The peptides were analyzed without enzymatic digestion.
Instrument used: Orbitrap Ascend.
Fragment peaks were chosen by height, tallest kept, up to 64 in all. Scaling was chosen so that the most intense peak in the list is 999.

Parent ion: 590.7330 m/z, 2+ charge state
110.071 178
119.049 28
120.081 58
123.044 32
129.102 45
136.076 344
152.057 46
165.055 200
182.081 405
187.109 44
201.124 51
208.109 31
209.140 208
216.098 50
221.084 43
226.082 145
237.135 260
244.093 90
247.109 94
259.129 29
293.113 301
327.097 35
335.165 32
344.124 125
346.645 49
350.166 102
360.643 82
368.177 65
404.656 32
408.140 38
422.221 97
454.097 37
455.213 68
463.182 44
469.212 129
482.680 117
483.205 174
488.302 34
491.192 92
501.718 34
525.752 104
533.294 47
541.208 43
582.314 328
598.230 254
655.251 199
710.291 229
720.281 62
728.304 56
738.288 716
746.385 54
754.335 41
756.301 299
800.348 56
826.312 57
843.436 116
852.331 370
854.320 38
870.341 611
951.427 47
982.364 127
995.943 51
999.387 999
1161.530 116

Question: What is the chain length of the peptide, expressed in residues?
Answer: A total of 10 residues.

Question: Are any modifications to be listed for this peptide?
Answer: Modifications to report: none.

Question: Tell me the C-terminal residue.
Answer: Y = tyrosine.

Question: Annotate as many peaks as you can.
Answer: 182.081 = y_1 | 237.135 = b_2 | 368.177 = b_3 | 483.205 = b_4 | 598.230 = b_5 | 655.251 = b_6 | 756.301 = b_7 | 870.341 = b_8 | 999.387 = b_9 | 293.113 = y_2-H2O | 408.140 = y_3-NH3 | 350.166 = b_3-H2O | 738.288 = b_7-H2O | 852.331 = b_8-H2O | 982.364 = b_9-NH3 | 491.192 = b_9-H2O++ | 209.140 = a_2 | 728.304 = a_7 | 216.098 = TN internal | 226.082 = NE-H2O internal | 244.093 = NE internal | 110.071 = imm. H | 136.076 = imm. Y

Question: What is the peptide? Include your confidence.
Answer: HVMDDGTNEY (very high, 99%)